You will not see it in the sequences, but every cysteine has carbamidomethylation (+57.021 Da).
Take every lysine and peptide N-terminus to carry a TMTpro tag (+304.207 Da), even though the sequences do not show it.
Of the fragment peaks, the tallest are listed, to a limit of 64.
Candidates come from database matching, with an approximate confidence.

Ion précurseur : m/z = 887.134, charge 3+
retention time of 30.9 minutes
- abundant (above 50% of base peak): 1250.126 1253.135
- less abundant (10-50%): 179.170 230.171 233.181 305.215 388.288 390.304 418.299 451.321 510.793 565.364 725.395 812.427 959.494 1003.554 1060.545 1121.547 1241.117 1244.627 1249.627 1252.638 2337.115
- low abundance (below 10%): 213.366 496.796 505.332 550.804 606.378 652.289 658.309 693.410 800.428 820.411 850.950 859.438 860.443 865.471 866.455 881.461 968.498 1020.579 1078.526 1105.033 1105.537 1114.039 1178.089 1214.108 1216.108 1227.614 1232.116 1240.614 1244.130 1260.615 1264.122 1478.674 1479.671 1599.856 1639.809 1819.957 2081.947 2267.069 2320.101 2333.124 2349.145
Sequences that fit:
#1 LSTSGNRPPANAETFSCNK 0.99
Elemental formula: C100[13C]14H185N29[15N]4O37S; Calculated mass: 2658.3681 Da; Share of listed intensity explained: 39%; Backbone bonds with an ion: 12 of 18; Source protein: Structural maintenance of chromosomes flexible hinge domain-containing protein 1 (SMCHD1, A6NHR9); Position in protein: 1417-1435; Measured neutral mass: 2658.380 Da
Ion assignments:
305.215	cleaved tag
390.304	a1
418.299	b1
451.321	y1
505.332	b2
510.793	b7²⁺
550.804	b8-NH3²⁺
565.364	y2
606.378	b3
693.410	b4
725.395	y3
800.428	b13²⁺
812.427	y4
820.411	y12²⁺
850.950	b14²⁺
881.461	parent-NH3³⁺
959.494	y5
1003.554	b7-NH3
1020.579	b7
1060.545	y6
1105.033	b18²⁺
1105.537	b18²⁺+i
1121.547	y18²⁺
1260.615	y8
1599.856	b13
1639.809	y12

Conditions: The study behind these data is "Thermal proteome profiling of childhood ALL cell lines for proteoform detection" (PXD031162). Origin (species): Homo sapiens. Experimental condition: material: cells; health: childhood B cell precursor acute lymphoblastic leukemia; extract: soluble protein after heat treatment; fraction: 56. The proteins had been digested by trypsin. Instrument = Q Exactive HF; fragmentation = HCD.